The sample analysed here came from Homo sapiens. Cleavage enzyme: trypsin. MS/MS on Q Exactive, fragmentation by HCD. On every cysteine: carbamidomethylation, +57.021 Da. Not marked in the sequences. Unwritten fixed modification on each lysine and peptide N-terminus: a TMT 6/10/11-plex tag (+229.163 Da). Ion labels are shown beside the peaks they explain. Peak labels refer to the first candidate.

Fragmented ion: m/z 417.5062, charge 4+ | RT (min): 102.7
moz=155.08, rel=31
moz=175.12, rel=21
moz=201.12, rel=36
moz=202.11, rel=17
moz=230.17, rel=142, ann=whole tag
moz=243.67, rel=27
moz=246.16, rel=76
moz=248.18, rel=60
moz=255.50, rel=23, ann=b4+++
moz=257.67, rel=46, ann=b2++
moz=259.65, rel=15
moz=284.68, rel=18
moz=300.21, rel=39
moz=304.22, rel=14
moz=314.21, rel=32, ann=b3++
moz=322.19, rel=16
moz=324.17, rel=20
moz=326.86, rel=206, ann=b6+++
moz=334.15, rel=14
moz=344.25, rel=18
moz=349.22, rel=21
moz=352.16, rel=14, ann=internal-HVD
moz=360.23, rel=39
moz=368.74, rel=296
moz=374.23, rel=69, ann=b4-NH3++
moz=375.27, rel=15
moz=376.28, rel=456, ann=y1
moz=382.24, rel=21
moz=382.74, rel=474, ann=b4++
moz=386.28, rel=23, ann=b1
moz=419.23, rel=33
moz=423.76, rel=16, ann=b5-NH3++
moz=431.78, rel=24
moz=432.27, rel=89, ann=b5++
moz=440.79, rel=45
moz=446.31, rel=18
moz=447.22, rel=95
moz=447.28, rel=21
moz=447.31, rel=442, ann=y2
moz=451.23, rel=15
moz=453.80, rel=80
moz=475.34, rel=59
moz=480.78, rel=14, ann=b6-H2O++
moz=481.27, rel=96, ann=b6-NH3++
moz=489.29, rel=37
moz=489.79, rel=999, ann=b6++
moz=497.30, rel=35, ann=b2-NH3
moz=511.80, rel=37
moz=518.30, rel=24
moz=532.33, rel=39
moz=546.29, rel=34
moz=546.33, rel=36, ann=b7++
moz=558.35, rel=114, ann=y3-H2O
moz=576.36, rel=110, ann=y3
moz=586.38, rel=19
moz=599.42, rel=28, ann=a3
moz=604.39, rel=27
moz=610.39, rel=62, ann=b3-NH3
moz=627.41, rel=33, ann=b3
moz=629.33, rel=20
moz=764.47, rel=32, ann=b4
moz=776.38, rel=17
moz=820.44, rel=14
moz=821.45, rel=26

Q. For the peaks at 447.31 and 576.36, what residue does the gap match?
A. The interval measures 129.05 and matches glutamate (E), residue mass 129.04.

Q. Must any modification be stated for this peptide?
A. None.

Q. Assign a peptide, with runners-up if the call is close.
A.
#1 RQIHVDIEAK (99%)

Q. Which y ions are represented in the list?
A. y1, y2 and y3.

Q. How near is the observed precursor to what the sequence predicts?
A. With a calculated m/z of 417.5056, the error comes to +1.5 ppm.